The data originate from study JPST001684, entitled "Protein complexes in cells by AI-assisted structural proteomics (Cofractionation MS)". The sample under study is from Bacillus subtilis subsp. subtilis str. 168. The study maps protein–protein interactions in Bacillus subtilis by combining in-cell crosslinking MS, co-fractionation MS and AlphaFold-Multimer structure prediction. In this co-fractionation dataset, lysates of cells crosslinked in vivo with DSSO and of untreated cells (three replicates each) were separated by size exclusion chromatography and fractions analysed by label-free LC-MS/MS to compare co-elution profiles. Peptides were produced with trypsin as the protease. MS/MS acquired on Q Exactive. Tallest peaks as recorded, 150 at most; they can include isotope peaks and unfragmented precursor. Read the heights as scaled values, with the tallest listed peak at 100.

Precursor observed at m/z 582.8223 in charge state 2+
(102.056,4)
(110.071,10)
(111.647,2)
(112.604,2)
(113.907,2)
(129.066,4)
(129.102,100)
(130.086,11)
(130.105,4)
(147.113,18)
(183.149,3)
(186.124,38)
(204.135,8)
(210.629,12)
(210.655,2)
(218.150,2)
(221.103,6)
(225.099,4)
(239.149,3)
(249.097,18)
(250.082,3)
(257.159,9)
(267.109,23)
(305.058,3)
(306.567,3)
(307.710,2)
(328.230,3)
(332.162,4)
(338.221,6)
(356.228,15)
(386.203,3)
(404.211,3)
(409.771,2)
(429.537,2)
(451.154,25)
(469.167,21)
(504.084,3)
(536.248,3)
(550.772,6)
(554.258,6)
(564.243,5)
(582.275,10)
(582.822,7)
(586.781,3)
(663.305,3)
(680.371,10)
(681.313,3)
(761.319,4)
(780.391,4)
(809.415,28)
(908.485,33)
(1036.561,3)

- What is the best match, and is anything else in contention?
  AGKVEYRVDK, confident

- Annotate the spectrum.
  102.056 = E immonium | 129.066 = b2 | 129.102 = y1-H2O | 130.086 = y1-NH3 | 130.105 = y1-H2O iso1 | 147.113 = y1 | 239.149 = b3-H2O | 257.159 = b3 | 338.221 = b4-H2O | 356.228 = b4 | 582.822 = precursor(2+) | 680.371 = y5 | 809.415 = y6 | 908.485 = y7

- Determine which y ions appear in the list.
  y1, y5, y6 and y7.

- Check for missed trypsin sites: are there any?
  Missed sites: 2, after K3 and R7.

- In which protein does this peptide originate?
  Large ribosomal subunit protein uL1 (rplA, Q06797), residues 158 to 167.

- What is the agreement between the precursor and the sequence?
  The calculated m/z is 582.8222, so the error is +0.2 ppm.